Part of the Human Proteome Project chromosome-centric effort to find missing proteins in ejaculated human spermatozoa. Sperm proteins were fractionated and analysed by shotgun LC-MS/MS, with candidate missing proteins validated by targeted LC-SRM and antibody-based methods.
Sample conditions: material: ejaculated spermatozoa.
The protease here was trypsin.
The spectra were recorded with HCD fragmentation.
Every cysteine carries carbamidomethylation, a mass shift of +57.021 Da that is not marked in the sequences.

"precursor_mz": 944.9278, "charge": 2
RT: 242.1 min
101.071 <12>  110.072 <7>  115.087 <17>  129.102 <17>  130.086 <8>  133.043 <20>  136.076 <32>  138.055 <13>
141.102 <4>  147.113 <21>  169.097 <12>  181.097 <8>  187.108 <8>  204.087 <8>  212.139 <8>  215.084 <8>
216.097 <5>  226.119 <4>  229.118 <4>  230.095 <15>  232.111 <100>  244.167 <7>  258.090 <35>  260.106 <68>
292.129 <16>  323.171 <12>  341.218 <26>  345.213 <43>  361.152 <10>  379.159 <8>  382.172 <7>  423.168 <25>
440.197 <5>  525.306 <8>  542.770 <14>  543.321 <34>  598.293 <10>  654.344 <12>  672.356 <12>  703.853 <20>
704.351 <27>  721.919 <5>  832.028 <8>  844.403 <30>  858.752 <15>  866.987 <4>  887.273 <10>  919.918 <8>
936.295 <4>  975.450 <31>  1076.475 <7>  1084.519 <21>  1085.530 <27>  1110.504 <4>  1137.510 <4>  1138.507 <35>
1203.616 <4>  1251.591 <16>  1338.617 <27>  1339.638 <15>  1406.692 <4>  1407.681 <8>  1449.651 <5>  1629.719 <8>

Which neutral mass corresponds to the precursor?
It is 1887.841 Da, since (m/z − 1.00728) × 2 gives that value.

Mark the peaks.
m/z 147.113: y1
m/z 345.213: y3
m/z 672.356: y6
m/z 844.403: y8
m/z 975.450: y9
m/z 1138.507: y10
m/z 1251.591: y11
m/z 1338.617: y12
m/z 260.106: b2
m/z 423.168: b3
m/z 129.102: y1-H2O
m/z 130.086: y1-NH3
m/z 525.306: y5-H2O
m/z 654.344: y6-H2O
m/z 1449.651: y13-NH3
m/z 133.043: a1
m/z 232.111: a2
m/z 216.097: internal QS
m/z 292.129: internal YQ
m/z 361.152: internal YQS-H2O
m/z 379.159: internal YQS
m/z 101.071: imm. Q
m/z 136.076: imm. Y

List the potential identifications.
CVYQSLYMGN[+0.9840]EPTPTK
Posterior probability: 99%
Next best: none in contention

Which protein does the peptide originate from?
A-kinase anchor protein 3 (AKAP3, O75969), residues 154 to 169.

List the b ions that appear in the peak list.
b2 and b3.

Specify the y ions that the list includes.
y1, y3, y6, y8, y9, y10, y11 and y12.